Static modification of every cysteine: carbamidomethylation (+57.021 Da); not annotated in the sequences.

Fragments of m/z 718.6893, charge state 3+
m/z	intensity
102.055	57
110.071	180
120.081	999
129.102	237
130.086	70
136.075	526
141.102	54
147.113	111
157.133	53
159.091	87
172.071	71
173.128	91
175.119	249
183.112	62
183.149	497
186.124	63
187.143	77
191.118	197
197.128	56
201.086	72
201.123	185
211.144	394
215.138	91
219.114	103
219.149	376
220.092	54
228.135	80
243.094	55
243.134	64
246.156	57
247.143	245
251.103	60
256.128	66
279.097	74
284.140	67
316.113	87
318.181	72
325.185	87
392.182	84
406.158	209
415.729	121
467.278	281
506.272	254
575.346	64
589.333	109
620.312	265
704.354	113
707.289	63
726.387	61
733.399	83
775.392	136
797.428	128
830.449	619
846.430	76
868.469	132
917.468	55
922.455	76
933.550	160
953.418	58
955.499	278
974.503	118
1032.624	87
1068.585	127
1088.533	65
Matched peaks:
175.119  y1+
246.156  y2+
506.272  y4+
620.312  y5+
733.399  y6+
830.449  y7+
415.729  y7++
974.503  y9+
247.143  b2+
318.181  b3+
953.418  b8+
219.149  a2+
172.071  NG internal
183.149  PI-CO internal
191.118  FA-CO internal
201.086  AE internal
211.144  PI internal
219.114  FA internal
228.135  IN internal
251.103  DY-CO internal
279.097  DY internal
316.113  AED internal
325.185  PIN internal
392.182  DYL internal
102.055  E immonium
120.081  F immonium
136.075  Y immonium
Assignment: VFAEDYLDINGSPINP(+15.99)FAR (prob. 75%) or other (prob. 25%)
Observed mass: 2153.046 Da

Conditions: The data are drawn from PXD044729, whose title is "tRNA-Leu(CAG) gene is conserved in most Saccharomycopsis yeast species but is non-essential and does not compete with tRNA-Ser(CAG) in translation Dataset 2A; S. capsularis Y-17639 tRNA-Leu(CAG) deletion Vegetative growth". Sample organism: Saccharomycopsis capsularis. Recorded for this sample: strain: NRRL Y-17639; genotype: tRNA-Leu(CAG) deletion; material: cells; medium: YPD agar; time: 3 days vegetative growth. The proteins had been digested by trypsin. The mass spectrometer used was Q Exactive, with HCD as the fragmentation method.